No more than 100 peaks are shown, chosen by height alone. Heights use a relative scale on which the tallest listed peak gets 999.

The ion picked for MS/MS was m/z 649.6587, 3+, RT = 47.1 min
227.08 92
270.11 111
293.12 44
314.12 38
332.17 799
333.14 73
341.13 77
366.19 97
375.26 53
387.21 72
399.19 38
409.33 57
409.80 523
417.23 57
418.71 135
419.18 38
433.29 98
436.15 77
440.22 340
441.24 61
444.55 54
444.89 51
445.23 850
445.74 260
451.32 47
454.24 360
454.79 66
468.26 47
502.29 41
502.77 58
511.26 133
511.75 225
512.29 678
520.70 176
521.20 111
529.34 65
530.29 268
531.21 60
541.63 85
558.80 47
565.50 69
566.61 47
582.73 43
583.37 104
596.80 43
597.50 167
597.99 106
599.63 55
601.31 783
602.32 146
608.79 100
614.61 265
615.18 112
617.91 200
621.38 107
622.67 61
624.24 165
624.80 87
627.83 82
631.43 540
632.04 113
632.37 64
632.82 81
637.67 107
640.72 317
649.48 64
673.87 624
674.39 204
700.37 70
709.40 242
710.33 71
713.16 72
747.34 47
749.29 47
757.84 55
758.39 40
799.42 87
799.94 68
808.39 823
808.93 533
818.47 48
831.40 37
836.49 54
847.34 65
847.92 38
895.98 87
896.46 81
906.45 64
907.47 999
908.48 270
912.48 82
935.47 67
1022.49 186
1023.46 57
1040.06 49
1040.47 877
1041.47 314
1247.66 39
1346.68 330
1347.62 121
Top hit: [+304.2071]-QTSQSAPGGEVPATPES (prob. 95%)
Modified residues: a TMTpro tag on the N-terminus
Calculated monoisotopic mass: 1945.9554 Da
Mass error: -0.6 ppm
Cleavages seen: 6 of 16
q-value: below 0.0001
Source protein: Transcriptional regulator, MarR family (KY5_5098c, A0A291QF24)
Residues the ladder does not order: Q1-S3, Q4-S5, P7-E10, P12-T14, P15-S17
Peaks accounted for:
907.47: b6
1040.47: y11
808.39: b14^2
332.17: y3
601.31: y6
673.87: b11^2
454.24: b6^2
1346.68: b11
1041.47: y11+i
908.48: b6+i
1022.49: y11-H2O
624.24: b10^2
602.32: y6+i
418.71: b5^2
1347.62: b11+i
621.38: b3
433.29: b1 or y4
799.42: b14-H2O^2
912.48: b16-H2O^2
700.37: y7
1023.46: y11-H2O+i
836.49: b5
818.47: b5-H2O
1247.66: b10
847.92: b15-H2O^2
314.12: y3-H2O

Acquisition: Biological source: Streptomyces formicae. Experimental condition: material: whole-cell biomass; medium: SFM agar; time: 5 days growth. Proteolysis was carried out with trypsin. Note that the data were acquired on Orbitrap Eclipse with CID fragmentation. Expect fragment mass errors of up to 0.5 m/z.